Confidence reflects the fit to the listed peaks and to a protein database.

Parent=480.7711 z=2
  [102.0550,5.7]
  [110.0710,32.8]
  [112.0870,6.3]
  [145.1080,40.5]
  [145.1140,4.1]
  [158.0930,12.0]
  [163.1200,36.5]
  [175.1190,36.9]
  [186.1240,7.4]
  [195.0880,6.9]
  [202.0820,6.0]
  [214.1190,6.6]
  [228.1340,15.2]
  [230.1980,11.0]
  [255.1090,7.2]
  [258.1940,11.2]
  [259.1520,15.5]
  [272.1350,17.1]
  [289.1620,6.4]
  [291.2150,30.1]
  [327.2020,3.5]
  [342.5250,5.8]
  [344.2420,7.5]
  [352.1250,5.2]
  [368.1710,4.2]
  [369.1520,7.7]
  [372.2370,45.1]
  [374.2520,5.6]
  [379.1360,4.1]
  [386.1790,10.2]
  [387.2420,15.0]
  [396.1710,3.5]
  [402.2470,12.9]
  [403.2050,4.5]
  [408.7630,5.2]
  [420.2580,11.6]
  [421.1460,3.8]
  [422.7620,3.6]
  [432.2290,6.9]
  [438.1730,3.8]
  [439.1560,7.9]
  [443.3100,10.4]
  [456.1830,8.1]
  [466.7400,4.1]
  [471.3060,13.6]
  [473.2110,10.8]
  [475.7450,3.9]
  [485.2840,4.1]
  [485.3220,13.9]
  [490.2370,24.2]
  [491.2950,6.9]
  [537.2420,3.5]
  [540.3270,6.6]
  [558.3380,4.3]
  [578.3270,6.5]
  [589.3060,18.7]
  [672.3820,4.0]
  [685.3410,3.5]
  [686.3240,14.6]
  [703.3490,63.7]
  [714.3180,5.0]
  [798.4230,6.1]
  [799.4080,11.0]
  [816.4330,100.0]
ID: [+144.1021]-LNVSNNR
Reliability: 60%
Alternatives: [+144.1021]-LNSVNNR (15%)
The peaks leave doubt about the order of one residue pair.
Observed mass: 959.528 Da
Fragment ions for the leading candidate:
imm R-NH3	112.0870
cleaved tag	145.1080
y1-NH3	158.0930
y1	175.1190
NV-CO internal	186.1240
SN internal	202.0820
NV internal	214.1190
a1	230.1980
b1	258.1940
y2-NH3	272.1350
y2	289.1620
a2	344.2420
b2	372.2370
y3-NH3	386.1790
y3	403.2050
a3	443.3100
b3	471.3060
y4-NH3	473.2110
y4	490.2370
b4-H2O	540.3270
b4	558.3380
y5	589.3060
b5	672.3820
y6-H2O	685.3410
y6-NH3	686.3240
y6	703.3490

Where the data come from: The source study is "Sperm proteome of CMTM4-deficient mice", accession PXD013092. The material is from Mus musculus. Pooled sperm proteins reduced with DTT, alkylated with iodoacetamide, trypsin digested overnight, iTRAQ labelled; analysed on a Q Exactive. Conditions of this sample: material: sperm; itraq mix: Cmtm4 knockout and wild type. enzyme=trypsin. Measurements were performed with Q Exactive as the instrument.